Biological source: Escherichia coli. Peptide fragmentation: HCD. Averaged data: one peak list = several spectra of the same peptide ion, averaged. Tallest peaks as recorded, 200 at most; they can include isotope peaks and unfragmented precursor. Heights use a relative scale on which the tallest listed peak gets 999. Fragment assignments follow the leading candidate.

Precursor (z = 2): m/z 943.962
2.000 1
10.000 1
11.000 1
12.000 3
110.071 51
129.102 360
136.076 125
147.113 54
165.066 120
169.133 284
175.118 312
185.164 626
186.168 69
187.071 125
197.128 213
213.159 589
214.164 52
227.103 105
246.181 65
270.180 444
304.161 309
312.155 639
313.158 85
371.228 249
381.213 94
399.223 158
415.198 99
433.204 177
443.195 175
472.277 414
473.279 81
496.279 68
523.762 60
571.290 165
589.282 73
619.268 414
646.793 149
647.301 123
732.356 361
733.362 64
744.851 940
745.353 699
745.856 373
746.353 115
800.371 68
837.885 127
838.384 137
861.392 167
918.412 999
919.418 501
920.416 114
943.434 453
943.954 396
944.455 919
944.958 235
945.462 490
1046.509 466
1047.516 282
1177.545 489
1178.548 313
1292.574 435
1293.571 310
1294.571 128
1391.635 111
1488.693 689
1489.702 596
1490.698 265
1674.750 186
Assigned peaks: 175.118 y1 +R, 304.161 y2 +E, 433.204 y3 +E, 619.268 y5 +GE, 732.356 y6 +I, 861.392 y7 +E, 918.412 y8 +G, 1046.509 y9 +K, 523.762 y9++, 1177.545 y10 +M, 589.282 y10++, 1292.574 y11 +D, 646.793 y11++, 1391.635 y12 +V, 1488.693 y13 +P, 744.851 y13++, 1674.750 y15 +GE, 837.885 y15++, 213.159 b2 +VL, 270.180 b3 +G, 399.223 b4 +E, 496.279 b5 +P, 415.198 y3-H2O, 800.371 y14-H2O++, 381.213 b4-H2O, 185.164 a2, 371.228 a4, 943.954 precursor++, 169.133 PV-CO internal, 187.071 GE internal, 197.128 PV internal, 227.103 EP internal, 312.155 PVD internal, 443.195 PVDM internal, 571.290 PVDMK internal, 186.168 a2 iso1, 214.164 b2 iso1, 313.158 PVD internal iso1, 647.301 y11++ iso1, 733.362 y6 iso1, 745.353 y13++ iso1, 745.856 y13++ iso2, 746.353 y13++ iso3, 838.384 y15++ iso1, 919.418 y8 iso1, 920.416 y8 iso2, 1047.516 y9 iso1, 1178.548 y10 iso1, 1293.571 y11 iso1, 1294.571 y11 iso2, 1489.702 y13 iso1, 1490.698 y13 iso2
Shortlist: {"VLGEPVDMKGEIGEEER": "very high"}
PTMs: none
Calculated monoisotopic mass: 1885.9091 Da
Protein: ATP synthase subunit beta (atpD, P0ABB4)
Position in protein: 91-107
Species: Escherichia coli
Order taken from the database: V1-L2, G13-E14